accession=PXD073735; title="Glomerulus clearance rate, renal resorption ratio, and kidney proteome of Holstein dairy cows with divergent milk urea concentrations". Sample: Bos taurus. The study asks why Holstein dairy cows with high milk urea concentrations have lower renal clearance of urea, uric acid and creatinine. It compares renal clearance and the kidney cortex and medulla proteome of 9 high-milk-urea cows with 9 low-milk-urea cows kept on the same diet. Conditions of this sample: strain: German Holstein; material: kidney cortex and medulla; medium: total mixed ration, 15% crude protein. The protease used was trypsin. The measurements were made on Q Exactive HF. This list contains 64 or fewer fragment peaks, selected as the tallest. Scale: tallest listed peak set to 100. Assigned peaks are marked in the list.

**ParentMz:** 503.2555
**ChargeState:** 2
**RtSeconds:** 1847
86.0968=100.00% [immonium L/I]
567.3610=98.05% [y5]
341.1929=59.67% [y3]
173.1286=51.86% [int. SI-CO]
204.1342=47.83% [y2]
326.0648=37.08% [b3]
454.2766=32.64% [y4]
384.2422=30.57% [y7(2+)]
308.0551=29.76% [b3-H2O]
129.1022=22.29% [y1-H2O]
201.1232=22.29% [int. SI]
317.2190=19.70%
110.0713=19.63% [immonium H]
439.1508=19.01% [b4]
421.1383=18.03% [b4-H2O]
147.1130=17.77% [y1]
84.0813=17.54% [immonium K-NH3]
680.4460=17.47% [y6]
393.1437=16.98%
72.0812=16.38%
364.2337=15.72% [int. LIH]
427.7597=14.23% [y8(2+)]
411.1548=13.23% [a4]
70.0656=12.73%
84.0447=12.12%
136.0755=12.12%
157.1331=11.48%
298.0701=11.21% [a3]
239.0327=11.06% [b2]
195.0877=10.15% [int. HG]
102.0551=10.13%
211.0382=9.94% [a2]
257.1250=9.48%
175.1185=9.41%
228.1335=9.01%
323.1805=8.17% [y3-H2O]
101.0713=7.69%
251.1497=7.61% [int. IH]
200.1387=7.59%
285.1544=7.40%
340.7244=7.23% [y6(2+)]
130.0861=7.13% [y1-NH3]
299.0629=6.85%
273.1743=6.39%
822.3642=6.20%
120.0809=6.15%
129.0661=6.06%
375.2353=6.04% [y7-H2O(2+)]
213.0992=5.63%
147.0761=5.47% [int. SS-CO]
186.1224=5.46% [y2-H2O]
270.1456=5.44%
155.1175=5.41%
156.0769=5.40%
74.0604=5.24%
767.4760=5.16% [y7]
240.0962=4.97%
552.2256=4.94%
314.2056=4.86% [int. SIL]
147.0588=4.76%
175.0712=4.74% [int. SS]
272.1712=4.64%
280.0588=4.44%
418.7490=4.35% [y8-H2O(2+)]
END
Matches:
1. C[Trioxidation]SSILIHGK, 90%
Elemental formula: C41H72N12O15S | Share of listed intensity explained: 76% | Backbone bonds with an ion: 8 of 8 | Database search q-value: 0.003 | Observed mass: 1004.496 Da